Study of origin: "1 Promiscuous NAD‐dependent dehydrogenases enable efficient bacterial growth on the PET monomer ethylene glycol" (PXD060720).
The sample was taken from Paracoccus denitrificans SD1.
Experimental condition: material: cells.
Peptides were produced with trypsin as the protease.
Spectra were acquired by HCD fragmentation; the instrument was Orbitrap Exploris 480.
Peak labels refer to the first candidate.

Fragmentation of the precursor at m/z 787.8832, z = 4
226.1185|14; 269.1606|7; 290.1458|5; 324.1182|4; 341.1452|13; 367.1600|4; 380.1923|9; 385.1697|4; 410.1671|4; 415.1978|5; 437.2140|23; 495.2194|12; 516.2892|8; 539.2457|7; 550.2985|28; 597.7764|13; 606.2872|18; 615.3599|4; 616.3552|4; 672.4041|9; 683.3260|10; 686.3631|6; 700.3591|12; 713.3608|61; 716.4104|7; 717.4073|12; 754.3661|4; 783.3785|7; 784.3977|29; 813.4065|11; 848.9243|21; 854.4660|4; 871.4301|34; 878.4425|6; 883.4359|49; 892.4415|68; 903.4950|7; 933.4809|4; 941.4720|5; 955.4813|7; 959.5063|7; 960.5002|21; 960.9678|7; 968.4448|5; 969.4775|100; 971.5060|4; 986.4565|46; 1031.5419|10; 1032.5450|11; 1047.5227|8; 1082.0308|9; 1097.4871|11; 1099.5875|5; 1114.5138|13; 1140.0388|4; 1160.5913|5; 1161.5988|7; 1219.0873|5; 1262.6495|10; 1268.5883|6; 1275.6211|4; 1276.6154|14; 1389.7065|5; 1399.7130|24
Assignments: 290.1458: y2, 437.2140: y3, 550.2985: y4, 713.3608: y5, 784.3977: y6, 871.4301: y7, 986.4565: y8, 1114.5138: y9, 606.2872: y10++, 1268.5883: y11, 683.3260: y12++, 1099.5875: b10, 1262.6495: b11, 1399.7130: b12, 700.3591: b12++, 813.4065: b14++, 848.9243: b15++, 892.4415: b16++, 969.4775: b18++, 1082.0308: b20++, 968.4448: y8-H2O, 1097.4871: y9-NH3, 597.7764: y10-NH3++, 883.4359: b16-H2O++, 960.9678: b18-NH3++, 783.3785: p-H2O++++, 226.1185: int(PQ), 341.1452: int(PQD), 380.1923: int(PGPQ), 385.1697: int(PEAS), 495.2194: int(PGPQD), 539.2457: int(YLFD)
Proposed sequence: VADRPVFSVQYHPEASPGPQDSAYLFDR [confident]
PTMs: none
Chemical formula: C142H206N38O44
Calculated monoisotopic mass: 3147.5050 Da
Share of listed intensity explained: 76%
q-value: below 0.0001
From protein: Carbamoyl phosphate synthase small chain (carA, A1B413)
Organism: Paracoccus denitrificans
Neutral mass: 3147.504 Da
Residues the ladder does not order: V1-Q10, P13-E14, D27-R28